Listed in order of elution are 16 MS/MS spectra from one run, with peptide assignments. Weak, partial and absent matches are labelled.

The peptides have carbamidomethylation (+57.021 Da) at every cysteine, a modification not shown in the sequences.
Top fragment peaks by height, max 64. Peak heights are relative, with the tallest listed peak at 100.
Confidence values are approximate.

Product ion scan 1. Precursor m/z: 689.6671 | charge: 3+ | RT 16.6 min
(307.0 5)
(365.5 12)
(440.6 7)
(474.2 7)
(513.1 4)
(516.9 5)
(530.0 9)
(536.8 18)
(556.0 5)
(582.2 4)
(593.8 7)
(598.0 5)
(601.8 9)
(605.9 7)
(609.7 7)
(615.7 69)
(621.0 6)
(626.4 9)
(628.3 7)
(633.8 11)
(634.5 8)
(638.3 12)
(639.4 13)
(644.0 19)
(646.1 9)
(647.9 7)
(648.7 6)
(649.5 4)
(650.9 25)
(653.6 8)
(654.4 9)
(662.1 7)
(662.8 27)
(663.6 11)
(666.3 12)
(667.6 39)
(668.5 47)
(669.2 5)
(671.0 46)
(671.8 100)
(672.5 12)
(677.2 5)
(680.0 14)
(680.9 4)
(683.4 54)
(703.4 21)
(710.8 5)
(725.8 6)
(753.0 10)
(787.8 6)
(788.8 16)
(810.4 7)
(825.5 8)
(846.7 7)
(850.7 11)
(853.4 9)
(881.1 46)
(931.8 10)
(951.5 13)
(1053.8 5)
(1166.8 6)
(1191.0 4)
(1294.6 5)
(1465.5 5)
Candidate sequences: not identified

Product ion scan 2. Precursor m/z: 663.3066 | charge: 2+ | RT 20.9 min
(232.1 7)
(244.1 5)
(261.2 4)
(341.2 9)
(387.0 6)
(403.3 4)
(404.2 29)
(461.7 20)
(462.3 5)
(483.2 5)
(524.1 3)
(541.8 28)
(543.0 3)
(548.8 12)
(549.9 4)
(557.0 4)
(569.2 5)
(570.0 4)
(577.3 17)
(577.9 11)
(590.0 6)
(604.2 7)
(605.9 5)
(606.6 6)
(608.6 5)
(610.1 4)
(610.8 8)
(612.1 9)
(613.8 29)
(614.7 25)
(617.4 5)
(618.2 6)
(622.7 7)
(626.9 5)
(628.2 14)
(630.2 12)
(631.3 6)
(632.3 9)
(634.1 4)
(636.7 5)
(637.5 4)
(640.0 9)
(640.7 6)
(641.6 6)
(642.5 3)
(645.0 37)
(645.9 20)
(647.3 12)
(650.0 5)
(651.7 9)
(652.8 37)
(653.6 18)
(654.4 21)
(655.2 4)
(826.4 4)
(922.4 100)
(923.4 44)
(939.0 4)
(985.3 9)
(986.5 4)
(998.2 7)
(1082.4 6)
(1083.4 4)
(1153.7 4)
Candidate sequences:
* TAACPPEEEPPK, probability 90%
Matched peaks: 341.2 y3, 922.4 y8, 461.7 y8 2+, 541.8 y9 2+, 1153.7 y10, 577.3 y10 2+, 404.2 b4, 985.3 b9, 483.2 b5-H2O, 654.4 parent-H2O 2+, 923.4 y8 13C, 986.5 b9 13C

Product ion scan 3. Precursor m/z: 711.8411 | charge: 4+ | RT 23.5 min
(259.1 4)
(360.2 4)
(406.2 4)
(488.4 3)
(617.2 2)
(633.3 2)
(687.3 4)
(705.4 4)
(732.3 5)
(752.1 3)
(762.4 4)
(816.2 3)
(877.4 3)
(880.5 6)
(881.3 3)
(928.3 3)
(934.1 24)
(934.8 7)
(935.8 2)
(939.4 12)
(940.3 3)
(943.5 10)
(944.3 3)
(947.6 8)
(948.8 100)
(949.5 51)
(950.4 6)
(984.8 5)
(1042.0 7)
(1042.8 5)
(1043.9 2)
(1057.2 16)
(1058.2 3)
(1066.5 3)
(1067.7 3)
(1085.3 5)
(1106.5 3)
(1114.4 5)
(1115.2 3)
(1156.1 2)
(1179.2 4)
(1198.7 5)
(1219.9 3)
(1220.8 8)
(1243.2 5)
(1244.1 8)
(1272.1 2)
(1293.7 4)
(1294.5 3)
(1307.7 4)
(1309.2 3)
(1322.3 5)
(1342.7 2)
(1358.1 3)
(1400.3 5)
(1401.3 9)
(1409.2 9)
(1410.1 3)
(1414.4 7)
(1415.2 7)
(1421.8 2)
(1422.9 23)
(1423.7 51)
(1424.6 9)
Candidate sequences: none found

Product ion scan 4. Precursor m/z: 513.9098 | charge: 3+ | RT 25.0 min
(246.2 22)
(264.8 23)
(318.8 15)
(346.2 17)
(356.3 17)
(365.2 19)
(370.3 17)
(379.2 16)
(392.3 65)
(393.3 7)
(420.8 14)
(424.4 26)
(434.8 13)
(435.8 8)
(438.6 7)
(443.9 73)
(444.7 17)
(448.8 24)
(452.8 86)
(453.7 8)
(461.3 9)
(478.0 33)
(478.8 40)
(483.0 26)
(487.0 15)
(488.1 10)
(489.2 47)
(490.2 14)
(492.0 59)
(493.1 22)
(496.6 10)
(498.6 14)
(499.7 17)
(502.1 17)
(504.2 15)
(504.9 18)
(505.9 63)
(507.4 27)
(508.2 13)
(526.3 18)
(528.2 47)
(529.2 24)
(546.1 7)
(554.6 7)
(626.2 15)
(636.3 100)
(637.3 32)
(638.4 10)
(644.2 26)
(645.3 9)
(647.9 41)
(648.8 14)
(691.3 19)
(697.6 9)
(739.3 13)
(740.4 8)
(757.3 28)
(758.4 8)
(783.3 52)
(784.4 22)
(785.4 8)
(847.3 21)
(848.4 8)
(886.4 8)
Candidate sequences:
* ERNDEIM(+15.99)FGADVK, probability 99%
Matched peaks: 246.2 y2, 489.2 y5, 636.3 y6, 318.8 y6 2+, 783.3 y7, 392.3 y7 2+, 448.8 y8 2+, 644.2 b5, 757.3 b6, 379.2 b6 2+, 452.8 b7 2+, 526.3 b8 2+, 554.6 b9 2+, 647.9 b11 2+, 626.2 b5-H2O, 739.3 b6-H2O, 886.4 b7-H2O, 443.9 b7-H2O 2+, 490.2 y5 13C, 637.3 y6 13C, 645.3 b5 13C, 758.4 b6 13C, 784.4 y7 13C

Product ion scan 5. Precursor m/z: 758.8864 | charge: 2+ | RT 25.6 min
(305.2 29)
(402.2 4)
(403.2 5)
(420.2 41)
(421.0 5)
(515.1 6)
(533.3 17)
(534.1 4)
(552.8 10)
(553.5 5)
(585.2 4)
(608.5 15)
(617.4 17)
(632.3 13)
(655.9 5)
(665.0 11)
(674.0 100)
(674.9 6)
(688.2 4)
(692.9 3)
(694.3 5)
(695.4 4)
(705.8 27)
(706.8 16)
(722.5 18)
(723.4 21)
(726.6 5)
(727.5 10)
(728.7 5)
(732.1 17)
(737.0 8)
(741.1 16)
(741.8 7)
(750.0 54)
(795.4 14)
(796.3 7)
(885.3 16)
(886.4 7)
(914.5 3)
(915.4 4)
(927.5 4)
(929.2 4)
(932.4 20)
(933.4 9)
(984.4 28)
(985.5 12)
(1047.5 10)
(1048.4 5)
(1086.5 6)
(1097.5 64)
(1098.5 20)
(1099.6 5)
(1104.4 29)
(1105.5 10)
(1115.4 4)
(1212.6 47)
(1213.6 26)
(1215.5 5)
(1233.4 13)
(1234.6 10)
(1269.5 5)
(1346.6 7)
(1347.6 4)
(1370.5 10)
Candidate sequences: unassigned

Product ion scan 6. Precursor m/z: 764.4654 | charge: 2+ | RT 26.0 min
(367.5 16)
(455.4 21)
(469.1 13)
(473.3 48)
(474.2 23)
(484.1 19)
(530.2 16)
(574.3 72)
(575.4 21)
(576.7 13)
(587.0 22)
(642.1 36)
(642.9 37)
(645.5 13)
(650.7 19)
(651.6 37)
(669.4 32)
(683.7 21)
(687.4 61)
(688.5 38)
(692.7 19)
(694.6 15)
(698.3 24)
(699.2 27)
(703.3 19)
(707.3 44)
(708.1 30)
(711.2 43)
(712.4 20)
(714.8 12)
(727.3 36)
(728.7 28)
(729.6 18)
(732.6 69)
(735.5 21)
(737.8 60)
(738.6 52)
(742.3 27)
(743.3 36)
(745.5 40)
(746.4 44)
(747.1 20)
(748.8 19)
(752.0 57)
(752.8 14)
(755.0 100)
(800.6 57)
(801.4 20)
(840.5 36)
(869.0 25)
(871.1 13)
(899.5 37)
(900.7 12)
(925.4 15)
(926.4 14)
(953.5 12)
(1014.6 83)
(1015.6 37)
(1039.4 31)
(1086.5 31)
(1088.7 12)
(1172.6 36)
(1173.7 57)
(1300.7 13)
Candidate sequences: unidentified

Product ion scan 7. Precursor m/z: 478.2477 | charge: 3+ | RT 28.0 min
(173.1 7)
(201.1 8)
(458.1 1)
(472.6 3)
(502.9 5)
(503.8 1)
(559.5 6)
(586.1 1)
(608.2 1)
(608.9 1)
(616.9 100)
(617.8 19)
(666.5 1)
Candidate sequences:
* TVDLGTHNMFIGK, probability 90%
Matched peaks: 502.9 y9 2+, 559.5 y10 2+, 616.9 y11 2+, 201.1 b2, 173.1 a2, 472.6 parent-H2O 3+

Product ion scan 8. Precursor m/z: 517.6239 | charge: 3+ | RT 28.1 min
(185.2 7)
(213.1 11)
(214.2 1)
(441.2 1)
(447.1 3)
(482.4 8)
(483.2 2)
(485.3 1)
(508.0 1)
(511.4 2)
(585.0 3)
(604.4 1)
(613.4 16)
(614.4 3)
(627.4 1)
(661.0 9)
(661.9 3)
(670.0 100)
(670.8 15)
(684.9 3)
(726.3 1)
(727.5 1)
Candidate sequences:
* VIIGTVNGDLHDIGK, probability 90%
Matched peaks: 585.0 y11 2+, 613.4 y12 2+, 670.0 y13 2+, 447.1 y13 3+, 213.1 b2, 661.0 y13-H2O 2+, 185.2 a2

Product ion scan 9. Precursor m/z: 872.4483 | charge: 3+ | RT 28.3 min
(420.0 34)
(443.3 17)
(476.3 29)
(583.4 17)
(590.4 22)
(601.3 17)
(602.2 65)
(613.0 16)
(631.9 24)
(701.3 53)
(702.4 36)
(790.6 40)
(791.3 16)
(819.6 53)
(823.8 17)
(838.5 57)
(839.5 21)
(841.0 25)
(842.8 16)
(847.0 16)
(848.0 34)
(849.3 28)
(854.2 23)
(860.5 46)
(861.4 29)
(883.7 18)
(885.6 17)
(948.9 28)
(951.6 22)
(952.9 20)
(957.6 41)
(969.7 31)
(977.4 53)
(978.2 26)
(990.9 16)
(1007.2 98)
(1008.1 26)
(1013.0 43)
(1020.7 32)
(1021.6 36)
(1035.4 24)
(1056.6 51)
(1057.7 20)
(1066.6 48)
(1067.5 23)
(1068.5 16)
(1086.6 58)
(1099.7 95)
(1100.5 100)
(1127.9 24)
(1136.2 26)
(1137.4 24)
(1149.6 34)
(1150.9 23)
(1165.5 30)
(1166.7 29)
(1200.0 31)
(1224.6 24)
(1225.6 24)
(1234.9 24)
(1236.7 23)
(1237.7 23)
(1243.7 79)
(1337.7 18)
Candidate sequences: no reliable match

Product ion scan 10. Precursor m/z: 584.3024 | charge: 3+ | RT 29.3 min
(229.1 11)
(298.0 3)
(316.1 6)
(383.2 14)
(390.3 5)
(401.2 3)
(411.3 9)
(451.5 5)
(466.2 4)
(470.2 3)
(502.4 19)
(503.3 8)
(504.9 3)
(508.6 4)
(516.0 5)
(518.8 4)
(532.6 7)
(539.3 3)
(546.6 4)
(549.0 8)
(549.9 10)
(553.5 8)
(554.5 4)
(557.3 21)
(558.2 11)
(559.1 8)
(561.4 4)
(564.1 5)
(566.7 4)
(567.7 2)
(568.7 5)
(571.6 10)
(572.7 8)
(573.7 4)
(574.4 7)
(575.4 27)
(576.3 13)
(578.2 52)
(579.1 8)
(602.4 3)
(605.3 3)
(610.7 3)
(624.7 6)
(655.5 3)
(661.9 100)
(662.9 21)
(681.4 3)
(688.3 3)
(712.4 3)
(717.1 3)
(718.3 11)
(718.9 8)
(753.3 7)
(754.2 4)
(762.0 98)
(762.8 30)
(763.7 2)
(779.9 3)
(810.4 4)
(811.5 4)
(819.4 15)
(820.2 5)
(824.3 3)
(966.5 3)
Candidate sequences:
* LDSLYEEQVKELER, probability 90%
Matched peaks: 516.0 y8 2+, 661.9 y10 2+, 718.3 y11 2+, 762.0 y12 2+, 819.4 y13 2+, 229.1 b2, 316.1 b3, 571.6 y9-H2O 2+, 411.3 b4-H2O, 578.2 parent-H2O 3+

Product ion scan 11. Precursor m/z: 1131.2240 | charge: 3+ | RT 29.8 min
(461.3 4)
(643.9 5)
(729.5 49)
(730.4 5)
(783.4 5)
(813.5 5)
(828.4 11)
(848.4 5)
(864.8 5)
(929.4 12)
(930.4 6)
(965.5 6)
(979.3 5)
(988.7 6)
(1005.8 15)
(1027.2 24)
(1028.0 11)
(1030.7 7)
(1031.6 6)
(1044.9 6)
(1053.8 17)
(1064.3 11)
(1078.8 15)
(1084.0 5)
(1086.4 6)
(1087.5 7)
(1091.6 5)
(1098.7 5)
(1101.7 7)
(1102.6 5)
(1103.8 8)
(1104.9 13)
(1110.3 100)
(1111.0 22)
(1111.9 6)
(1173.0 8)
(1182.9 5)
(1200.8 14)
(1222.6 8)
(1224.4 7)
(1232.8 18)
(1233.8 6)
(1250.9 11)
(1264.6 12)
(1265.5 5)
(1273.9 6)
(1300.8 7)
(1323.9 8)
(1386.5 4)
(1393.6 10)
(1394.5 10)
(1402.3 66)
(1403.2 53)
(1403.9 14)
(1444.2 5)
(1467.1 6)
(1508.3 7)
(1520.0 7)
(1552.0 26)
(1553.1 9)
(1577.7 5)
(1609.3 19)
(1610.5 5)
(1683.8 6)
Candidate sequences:
* ALEM(+15.99)KPLETQENQVANWEYATTVPVKDDR, probability 90%
Matched peaks: 729.5 y6, 828.4 y7, 929.4 y8, 1264.6 y11, 1393.6 y12, 1053.8 y18 2+, 1232.8 y21 2+, 1402.3 y24 2+, 461.3 b4, 643.9 b11 2+, 1552.0 b27 2+, 1609.3 b28 2+, 730.4 y6 13C, 930.4 y8 13C, 1265.5 y11 13C, 1394.5 y12 13C

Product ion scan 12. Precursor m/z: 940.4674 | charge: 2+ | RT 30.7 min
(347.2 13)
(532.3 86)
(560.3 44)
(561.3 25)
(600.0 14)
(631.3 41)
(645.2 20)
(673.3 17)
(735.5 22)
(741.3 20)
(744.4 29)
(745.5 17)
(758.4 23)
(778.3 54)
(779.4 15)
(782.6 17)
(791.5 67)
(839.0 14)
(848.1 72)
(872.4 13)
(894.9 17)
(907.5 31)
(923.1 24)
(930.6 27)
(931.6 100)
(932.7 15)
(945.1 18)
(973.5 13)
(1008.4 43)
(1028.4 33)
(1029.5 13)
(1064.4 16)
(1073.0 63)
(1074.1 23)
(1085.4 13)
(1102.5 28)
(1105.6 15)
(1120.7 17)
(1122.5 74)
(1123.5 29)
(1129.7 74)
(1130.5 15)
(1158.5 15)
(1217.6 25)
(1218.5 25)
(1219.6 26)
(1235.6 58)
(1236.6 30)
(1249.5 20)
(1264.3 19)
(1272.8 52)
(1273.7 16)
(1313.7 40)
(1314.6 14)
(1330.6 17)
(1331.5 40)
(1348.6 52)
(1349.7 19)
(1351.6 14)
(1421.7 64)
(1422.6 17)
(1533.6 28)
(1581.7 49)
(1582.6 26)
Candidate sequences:
* NALCGELNTEFVGQTVK, probability 99%
Matched peaks: 347.2 y3, 532.3 y5, 631.3 y6, 778.3 y7, 907.5 y8, 1008.4 y9, 1122.5 y10, 1235.6 y11, 1421.7 y13, 1581.7 y14, 791.5 y14 2+, 848.1 y15 2+, 645.2 b6, 758.4 b7, 872.4 b8, 973.5 b9, 1102.5 b10, 1249.5 b11, 1348.6 b12, 1533.6 b14, 1105.6 y10-NH3, 1217.6 y11-H2O, 839.0 y15-H2O 2+, 741.3 b7-NH3, 1085.4 b10-NH3, 1330.6 b12-H2O, 931.6 parent-H2O 2+, 779.4 y7 13C, 1123.5 y10 13C, 1236.6 y11 13C, 1349.7 b12 13C, 1422.6 y13 13C, 1582.6 y14 13C

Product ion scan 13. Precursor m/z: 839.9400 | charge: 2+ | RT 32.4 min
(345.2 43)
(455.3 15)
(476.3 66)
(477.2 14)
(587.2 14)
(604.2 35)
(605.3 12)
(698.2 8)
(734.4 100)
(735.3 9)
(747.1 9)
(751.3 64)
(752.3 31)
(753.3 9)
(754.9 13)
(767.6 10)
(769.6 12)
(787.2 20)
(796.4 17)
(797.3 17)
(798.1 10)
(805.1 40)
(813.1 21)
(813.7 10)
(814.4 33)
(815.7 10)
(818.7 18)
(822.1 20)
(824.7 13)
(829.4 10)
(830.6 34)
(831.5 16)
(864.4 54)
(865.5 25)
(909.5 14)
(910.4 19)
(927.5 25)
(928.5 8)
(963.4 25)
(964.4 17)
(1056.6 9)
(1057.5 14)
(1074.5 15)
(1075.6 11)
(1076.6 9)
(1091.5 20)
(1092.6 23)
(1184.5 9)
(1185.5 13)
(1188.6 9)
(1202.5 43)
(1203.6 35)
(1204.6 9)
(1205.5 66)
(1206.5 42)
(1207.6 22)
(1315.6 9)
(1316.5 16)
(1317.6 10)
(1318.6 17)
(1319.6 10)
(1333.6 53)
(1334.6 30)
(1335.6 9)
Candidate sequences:
* GSGSAINQVLFQMPTK at M+1, probability 90%
Matched peaks: 345.2 y3, 476.3 y4, 604.2 y5, 751.3 y6, 864.4 y7, 963.4 y8, 1091.5 y9, 1205.5 y10, 1318.6 y11, 767.6 y14 2+, 587.2 b7, 814.4 b9, 927.5 b10, 1074.5 b11, 1202.5 b12, 1333.6 b13, 1188.6 y10-NH3, 698.2 b8-NH3, 796.4 b9-H2O, 909.5 b10-H2O, 910.4 b10-NH3, 1056.6 b11-H2O, 1057.5 b11-NH3, 1184.5 b12-H2O, 1185.5 b12-NH3, 1315.6 b13-H2O, 1316.5 b13-NH3, 830.6 parent-H2O 2+, 477.2 y4 13C, 605.3 y5 13C, 752.3 y6 13C, 865.5 y7 13C, 928.5 b10 13C, 964.4 y8 13C, 1075.6 b11 13C, 1203.6 b12 13C, 1206.5 y10 13C, 1317.6 b13-NH3 13C, 1319.6 y11 13C, 1334.6 b13 13C

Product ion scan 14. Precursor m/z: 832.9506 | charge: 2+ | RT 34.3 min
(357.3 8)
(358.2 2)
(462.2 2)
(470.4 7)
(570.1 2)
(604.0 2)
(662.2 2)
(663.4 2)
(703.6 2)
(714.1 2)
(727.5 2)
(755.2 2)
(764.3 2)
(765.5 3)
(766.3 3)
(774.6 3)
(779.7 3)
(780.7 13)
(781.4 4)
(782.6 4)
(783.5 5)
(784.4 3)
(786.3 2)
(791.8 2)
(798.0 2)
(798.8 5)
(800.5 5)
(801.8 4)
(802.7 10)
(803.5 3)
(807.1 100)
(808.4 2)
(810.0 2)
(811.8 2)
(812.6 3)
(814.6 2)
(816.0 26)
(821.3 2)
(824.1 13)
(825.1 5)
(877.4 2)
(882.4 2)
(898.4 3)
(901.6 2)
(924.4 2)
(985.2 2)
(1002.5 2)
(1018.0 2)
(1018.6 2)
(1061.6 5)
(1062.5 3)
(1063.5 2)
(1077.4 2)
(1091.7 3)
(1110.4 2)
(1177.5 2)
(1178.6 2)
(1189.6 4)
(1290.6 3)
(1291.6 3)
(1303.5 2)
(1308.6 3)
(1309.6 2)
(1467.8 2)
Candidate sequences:
* TPYNQYDSLILPLK, probability 99%
Matched peaks: 357.3 y3, 470.4 y4, 783.5 y7, 898.4 y8, 1061.6 y9, 1189.6 y10, 882.4 b7, 1308.6 b11, 765.5 y7-H2O, 1177.5 b10-H2O, 1178.6 b10-NH3, 1290.6 b11-H2O, 1291.6 b11-NH3, 824.1 parent-H2O 2+, 358.2 y3 13C, 784.4 y7 13C, 1062.5 y9 13C, 1309.6 b11 13C

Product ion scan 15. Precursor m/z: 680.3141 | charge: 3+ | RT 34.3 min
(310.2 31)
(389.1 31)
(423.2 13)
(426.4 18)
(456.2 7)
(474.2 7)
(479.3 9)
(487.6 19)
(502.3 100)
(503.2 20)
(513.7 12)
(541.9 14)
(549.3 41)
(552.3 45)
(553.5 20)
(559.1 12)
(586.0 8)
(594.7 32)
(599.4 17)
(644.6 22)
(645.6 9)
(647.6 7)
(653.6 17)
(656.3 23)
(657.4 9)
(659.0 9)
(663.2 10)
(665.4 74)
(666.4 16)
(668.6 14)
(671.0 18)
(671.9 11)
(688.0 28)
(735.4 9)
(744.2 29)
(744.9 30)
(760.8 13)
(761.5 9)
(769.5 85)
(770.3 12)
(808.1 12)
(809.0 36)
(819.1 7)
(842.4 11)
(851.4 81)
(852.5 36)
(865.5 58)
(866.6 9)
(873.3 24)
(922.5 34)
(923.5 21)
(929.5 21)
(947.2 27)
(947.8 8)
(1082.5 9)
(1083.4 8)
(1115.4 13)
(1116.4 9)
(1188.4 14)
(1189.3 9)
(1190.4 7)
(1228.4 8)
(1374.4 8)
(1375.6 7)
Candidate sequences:
* CEVIPENDCAWIEIYK, probability 99%
Matched peaks: 310.2 y2, 423.2 y3, 552.3 y4, 665.4 y5, 851.4 y6, 426.4 y6 2+, 922.5 y7, 1082.5 y8, 541.9 y8 2+, 656.3 y10 2+, 769.5 y12 2+, 389.1 b3, 502.3 b4, 842.4 b7, 479.3 b8 2+, 559.1 b9 2+, 1188.4 b10, 594.7 b10 2+, 1374.4 b11, 688.0 b11 2+, 809.0 b13 2+, 865.5 b14 2+, 947.2 b15 2+, 586.0 b10-H2O 2+, 735.4 b12-H2O 2+, 474.2 a4, 599.4 y9 2+ or b5, 503.2 b4 13C, 553.5 y4 13C, 666.4 y5 13C, 852.5 y6 13C, 923.5 y7 13C, 1189.3 b10 13C, 1375.6 b11 13C

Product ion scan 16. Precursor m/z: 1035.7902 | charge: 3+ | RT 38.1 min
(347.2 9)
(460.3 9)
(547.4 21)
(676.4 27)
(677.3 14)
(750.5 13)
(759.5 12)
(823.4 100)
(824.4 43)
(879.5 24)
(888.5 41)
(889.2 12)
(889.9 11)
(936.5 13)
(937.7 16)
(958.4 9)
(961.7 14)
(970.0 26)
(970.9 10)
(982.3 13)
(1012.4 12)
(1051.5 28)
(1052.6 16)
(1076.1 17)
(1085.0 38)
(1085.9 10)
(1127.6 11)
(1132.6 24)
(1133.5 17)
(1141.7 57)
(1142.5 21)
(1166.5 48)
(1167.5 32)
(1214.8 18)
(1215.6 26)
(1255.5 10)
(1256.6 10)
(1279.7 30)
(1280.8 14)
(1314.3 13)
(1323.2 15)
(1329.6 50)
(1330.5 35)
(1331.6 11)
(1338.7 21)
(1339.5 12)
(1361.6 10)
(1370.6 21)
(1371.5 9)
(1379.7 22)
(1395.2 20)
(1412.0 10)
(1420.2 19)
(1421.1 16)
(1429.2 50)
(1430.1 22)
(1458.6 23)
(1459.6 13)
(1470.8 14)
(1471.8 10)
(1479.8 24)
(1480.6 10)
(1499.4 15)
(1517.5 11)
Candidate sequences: not identified

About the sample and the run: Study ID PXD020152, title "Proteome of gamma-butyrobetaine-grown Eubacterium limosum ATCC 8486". Species sampled: Eubacterium limosum. Proteome of Eubacterium limosum grown on gamma-butyrobetaine to identify enzymes for its demethylation. Four biological replicate cultures were analyzed; comparison to lactate-grown cells comes from earlier datasets. Sample details: strain: ATCC 8486; genome: CP019962.1; material: cells; treatment: gamma-butyrobetaine as growth substrate; dose: 50 mM; medium: defined anaerobic low salt medium. The protein sample was treated with trypsin for digestion. Analysis was carried out on Orbitrap Fusion. Expect fragment mass errors of up to 0.5 m/z.